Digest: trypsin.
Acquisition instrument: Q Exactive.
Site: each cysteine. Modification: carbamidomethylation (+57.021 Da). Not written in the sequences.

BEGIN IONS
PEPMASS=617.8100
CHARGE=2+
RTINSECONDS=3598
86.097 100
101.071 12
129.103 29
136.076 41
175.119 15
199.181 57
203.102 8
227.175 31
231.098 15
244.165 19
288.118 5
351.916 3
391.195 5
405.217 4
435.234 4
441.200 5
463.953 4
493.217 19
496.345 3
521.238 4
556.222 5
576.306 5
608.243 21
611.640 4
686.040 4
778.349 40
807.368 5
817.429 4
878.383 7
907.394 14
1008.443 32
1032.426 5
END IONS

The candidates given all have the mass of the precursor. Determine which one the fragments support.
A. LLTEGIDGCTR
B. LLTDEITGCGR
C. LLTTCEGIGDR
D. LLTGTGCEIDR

Final answer: A, LLTEGIDGCTR.

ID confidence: 99%
Peaks accounted for: {"86.097": "immonium L/I", "175.119": "y1", "199.181": "a2", "203.102": "TE-28 internal", "227.175": "b2", "231.098": "TE internal", "288.118": "TEG internal", "493.217": "y4", "608.243": "y5", "778.349": "y7", "907.394": "y8", "1008.443": "y9"}